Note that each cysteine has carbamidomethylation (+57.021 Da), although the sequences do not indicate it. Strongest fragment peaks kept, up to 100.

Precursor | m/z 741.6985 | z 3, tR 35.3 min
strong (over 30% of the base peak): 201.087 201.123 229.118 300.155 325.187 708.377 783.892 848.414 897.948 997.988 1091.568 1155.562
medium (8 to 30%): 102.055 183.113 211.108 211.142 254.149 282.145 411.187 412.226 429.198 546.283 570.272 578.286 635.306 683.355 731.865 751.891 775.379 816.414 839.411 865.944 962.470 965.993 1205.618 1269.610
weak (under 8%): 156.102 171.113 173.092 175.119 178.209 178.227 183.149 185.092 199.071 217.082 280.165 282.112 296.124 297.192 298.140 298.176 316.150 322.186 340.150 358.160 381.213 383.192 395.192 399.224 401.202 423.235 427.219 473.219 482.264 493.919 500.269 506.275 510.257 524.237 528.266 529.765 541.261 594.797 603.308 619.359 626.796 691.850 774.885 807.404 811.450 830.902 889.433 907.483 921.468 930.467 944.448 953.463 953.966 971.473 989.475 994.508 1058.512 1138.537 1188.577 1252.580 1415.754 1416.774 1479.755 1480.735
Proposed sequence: EVAEVESPLNPSCKIM(ox)TFR (99%)
Chemical formula: C95H155N25O32S2
Monoisotopic mass: 2222.0711 Da
Intensity explained: 89%
Marked peaks:
- 102.055: a1
- 171.113: internal VA
- 173.092: internal AE-28
- 175.119: y1
- 183.149: internal PL-28
- 185.092: internal SP
- 199.071: internal ES-18
- 201.087: internal AE
- 201.123: a2
- 211.108: b2-18
- 211.142: internal PL
- 217.082: internal ES
- 229.118: b2
- 280.165: internal SPL-18
- 282.145: b3-18
- 298.140: internal VES-18
- 298.176: internal SPL
- 300.155: b3
- 316.150: internal VES
- 322.186: y2
- 325.187: internal PLN
- 340.150: internal EVE-18
- 358.160: internal EVE
- 399.224: internal VAEV
- 401.202: a4
- 411.187: b4-18
- 412.226: internal SPLN
- 423.235: y3
- 427.219: internal ESPL
- 429.198: b4
- 473.219: internal PSCK
- 500.269: a5
- 506.275: y4-64
- 510.257: b5-18
- 528.266: b5
- 529.765: y8^2+
- 546.283: y9-64^2+
- 570.272: y4
- 578.286: y9^2+
- 603.308: y10-64^2+
- 619.359: y5-64
- 626.796: y10-17^2+
- 635.306: y10^2+
- 683.355: y5
- 691.850: y11^2+
- 731.865: y12-17^2+
- 751.891: y13-64^2+
- 774.885: y13-18^2+
- 775.379: y13-17^2+
- 783.892: y13^2+
- 811.450: y6
- 816.414: y14-64^2+
- 839.411: y14-18^2+
- 848.414: y14^2+
- 865.944: y15-64^2+
- 889.433: y15-17^2+
- 897.948: y15^2+
- 907.483: y7-64
- 930.467: y16-64^2+
- 953.463: y7-18
- 962.470: y16^2+
- 965.993: y17-64^2+
- 971.473: y7
- 989.475: y17-17^2+
- 994.508: y8-64
- 997.988: y17^2+
- 1058.512: y8
- 1091.568: y9-64
- 1138.537: y9-17
- 1155.562: y9
- 1205.618: y10-64
- 1269.610: y10
- 1415.754: y12-64
- 1416.774: y12-64 isotope
- 1479.755: y12
- 1480.735: y12 isotope

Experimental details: Conditions of this sample: run type: standard; material: synthetic tryptic peptide pool. Instrument and fragmentation method: Orbitrap Fusion ETD, HCD. No biological sample was used; the peptides were synthesised.